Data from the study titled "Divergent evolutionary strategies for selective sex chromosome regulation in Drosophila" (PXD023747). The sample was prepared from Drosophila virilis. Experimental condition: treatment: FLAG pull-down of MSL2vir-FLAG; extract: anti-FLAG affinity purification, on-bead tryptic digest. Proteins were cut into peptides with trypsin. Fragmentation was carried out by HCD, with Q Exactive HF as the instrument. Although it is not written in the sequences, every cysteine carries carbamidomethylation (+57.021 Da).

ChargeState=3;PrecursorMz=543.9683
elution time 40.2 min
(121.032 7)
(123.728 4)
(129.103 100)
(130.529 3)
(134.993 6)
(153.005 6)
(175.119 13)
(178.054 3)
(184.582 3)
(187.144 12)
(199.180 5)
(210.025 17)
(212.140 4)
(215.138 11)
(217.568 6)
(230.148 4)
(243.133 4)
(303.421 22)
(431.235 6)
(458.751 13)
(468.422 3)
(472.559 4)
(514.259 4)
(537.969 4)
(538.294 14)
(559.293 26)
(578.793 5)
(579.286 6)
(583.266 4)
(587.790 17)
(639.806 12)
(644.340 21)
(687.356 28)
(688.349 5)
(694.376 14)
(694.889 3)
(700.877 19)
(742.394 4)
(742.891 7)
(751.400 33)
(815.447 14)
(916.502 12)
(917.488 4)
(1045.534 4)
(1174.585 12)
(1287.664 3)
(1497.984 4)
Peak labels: 175.119 y1, 187.144 internal-TL-CO, 212.140 b2-H2O, 215.138 internal-TL, 230.148 b2, 243.133 internal-IE, 431.235 y3, 458.751 y7 2+, 514.259 y8-H2O 2+, 537.969 precursor-H2O 3+, 538.294 precursor-NH3 3+, 559.293 y4, 578.793 y9-H2O 2+, 579.286 y9-NH3 2+, 587.790 y9 2+, 644.340 y10 2+, 687.356 y5, 700.877 y11 2+, 742.394 y12-H2O 2+, 742.891 y12-NH3 2+, 751.400 y12 2+, 815.447 b7, 916.502 y7, 1045.534 y8, 1174.585 y9, 1287.664 y10
Peptide: KTLIEETKQQQQR (99%)
Mods: none | Mass error: -0.9 ppm | Residues the ladder does not order: none